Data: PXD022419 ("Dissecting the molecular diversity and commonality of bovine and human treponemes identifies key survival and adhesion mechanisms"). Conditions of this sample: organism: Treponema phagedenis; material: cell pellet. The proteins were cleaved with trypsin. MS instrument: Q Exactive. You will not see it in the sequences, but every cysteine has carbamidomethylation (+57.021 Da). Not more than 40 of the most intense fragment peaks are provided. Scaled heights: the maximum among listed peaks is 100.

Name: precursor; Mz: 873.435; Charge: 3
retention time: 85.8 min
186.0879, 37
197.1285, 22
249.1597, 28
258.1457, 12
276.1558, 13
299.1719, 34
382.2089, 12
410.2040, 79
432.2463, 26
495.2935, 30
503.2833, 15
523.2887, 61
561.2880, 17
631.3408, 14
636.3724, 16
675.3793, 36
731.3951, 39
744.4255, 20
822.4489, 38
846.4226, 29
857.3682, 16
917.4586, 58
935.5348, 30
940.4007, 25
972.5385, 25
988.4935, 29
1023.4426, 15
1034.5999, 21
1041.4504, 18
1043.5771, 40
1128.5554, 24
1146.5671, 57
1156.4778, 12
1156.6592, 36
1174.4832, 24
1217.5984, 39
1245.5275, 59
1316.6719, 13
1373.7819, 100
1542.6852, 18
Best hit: [-17.0265]-QIGQILTSEGYEVAGTAADGLEGVEK, probability 99%
Monoisotopic mass: 2617.2759 Da
Bonds covered: 13 of 25
Assignments:
186.0879, 37 "internal GQ"
197.1285, 22 "a2+"
249.1597, 28 "n/a"
258.1457, 12 "y2-H2O+"
276.1558, 13 "y2+"
299.1719, 34 "internal IGQ"
382.2089, 12 "a4+"
410.2040, 79 "b4+"
432.2463, 26 "y4+"
495.2935, 30 "a5+"
503.2833, 15 "n/a"
523.2887, 61 "b5+"
561.2880, 17 "y5+"
631.3408, 14 "n/a"
636.3724, 16 "b6+"
675.3793, 36 "n/a"
731.3951, 39 "y7+"
744.4255, 20 "n/a"
822.4489, 38 "n/a"
846.4226, 29 "y8+"
857.3682, 16 "n/a"
917.4586, 58 "y9+"
935.5348, 30 "n/a"
940.4007, 25 "n/a"
972.5385, 25 "n/a"
988.4935, 29 "y10+"
1023.4426, 15 "n/a"
1034.5999, 21 "n/a"
1041.4504, 18 "n/a"
1043.5771, 40 "n/a"
1128.5554, 24 "y12-H2O+"
1146.5671, 57 "y12+"
1156.4778, 12 "n/a"
1156.6592, 36 "n/a"
1174.4832, 24 "n/a"
1217.5984, 39 "y13+"
1245.5275, 59 "n/a"
1316.6719, 13 "y14+"
1373.7819, 100 "n/a"
1542.6852, 18 "n/a"
Probably co-isolated: LYDTEAYTQALHAVITAEKPEIVLFGATTLGR, charge 4, m/z 873.72; its peaks: 675.3793 (y7+) | 822.4489 (y8+) | 935.5348 (y9+) | 1034.5999 (y10+) | 1373.7819 (y13+)